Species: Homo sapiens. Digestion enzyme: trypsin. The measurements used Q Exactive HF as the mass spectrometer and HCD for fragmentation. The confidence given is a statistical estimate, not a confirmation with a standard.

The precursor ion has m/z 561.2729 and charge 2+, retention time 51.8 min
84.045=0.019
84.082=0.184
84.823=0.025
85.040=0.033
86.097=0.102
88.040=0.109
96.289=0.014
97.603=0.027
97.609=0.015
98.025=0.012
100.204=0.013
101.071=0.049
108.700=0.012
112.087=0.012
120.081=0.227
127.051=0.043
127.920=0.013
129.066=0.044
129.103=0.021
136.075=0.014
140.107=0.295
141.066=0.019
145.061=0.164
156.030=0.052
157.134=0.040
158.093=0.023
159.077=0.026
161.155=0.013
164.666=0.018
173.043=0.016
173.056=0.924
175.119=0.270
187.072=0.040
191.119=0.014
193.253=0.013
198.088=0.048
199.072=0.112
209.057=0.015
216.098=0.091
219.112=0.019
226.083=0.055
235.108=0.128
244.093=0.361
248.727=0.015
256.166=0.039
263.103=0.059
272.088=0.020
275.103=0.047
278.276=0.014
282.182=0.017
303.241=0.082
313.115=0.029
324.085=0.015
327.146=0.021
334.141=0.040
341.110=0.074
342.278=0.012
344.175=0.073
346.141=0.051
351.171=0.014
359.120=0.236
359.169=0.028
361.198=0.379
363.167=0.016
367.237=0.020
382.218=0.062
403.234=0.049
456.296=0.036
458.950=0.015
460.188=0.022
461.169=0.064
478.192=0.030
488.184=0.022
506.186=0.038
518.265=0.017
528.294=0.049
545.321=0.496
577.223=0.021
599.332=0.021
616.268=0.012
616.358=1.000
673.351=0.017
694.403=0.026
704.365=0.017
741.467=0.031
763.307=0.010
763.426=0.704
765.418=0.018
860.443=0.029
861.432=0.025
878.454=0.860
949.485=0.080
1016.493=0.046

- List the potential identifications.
  - DGADFAK[Propionyl]WR - fairly high

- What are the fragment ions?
  a1+ = 88.040 | int GA-CO = 101.071 | R-NH3 immonium = 112.087 | F immonium = 120.081 | int GA = 129.066 | a2+ = 145.061 | y1-NH3+ = 158.093 | int AD-CO = 159.077 | b2+ = 173.056 | y1+ = 175.119 | int AD = 187.072 | int FA-CO = 191.119 | a3+ = 216.098 | int FA = 219.112 | b3-H2O+ = 226.083 | int DF-CO = 235.108 | b3+ = 244.093 | int AK[Propionyl] = 256.166 | int DF = 263.103 | int ADF = 334.141 | b4-H2O+ = 341.110 | y2-NH3+ = 344.175 | b4+ = 359.120 | y2+ = 361.198 | y5++ = 382.218 | int FAK[Propionyl] = 403.234 | a5+ = 478.192 | b5-H2O+ = 488.184 | b5+ = 506.186 | int DFAK[Propionyl] = 518.265 | y3-NH3+ = 528.294 | y3+ = 545.321 | b6+ = 577.223 | y4-NH3+ = 599.332 | y4+ = 616.358 | y5+ = 763.426 | y6-H2O+ = 860.443 | y6-NH3+ = 861.432 | y6+ = 878.454 | y7+ = 949.485